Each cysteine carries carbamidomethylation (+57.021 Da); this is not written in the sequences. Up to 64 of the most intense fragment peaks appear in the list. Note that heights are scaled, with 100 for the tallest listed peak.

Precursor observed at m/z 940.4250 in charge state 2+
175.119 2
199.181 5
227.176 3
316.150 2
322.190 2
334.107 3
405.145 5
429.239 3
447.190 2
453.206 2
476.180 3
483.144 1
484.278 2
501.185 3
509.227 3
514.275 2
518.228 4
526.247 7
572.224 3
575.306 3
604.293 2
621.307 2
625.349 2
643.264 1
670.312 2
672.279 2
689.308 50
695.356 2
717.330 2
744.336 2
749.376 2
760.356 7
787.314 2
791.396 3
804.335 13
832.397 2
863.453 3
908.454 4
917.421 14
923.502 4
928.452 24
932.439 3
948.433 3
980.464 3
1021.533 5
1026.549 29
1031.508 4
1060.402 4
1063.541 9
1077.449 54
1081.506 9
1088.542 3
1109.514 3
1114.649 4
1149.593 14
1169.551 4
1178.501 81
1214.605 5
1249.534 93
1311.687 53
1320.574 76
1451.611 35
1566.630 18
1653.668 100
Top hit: IISDMAATCLDYGMYR (0.99)
Mods: only the fixed ones
Molecular formula: C80H126N20O26S3
Theoretical neutral mass: 1878.8314 Da
Error: +2.1 ppm
Explained intensity: 70%
Protein: DnaK family protein (BN1205_070540, B9QLT2)
Protein positions: 173-188
Matched peaks: 175.119 [y1] | 199.181 [a2] | 227.176 [b2] | 316.150 [int(ISD)] | 334.107 [int(SDM)] | 405.145 [int(SDMA)] | 429.239 [b4] | 447.190 [int(ISDM)] | 526.247 [y4] | 672.279 [y5-17] | 689.308 [y5] | 787.314 [y6-17] | 804.335 [y6] | 917.421 [y7] | 1077.449 [y8] | 1178.501 [y9] | 1249.534 [y10] | 1320.574 [y11] | 1451.611 [y12] | 1566.630 [y13] | 1653.668 [y14]

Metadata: Species in the dataset: Homo sapiens and Toxoplasma gondii RH. Recorded for this sample: strain: RH AP2XII-1 mAID / AP2XI-2 mAID; material: infected human foreskin fibroblast cells; genotype: AP2XII-1 and AP2XI-2 conditional double knockdown (auxin-inducible degron); treatment: indole-3-acetic acid (AP2 depletion); time: 48 h; medium: DMEM with 10% fetal bovine serum. Digested with trypsin. The data come from Q Exactive HF.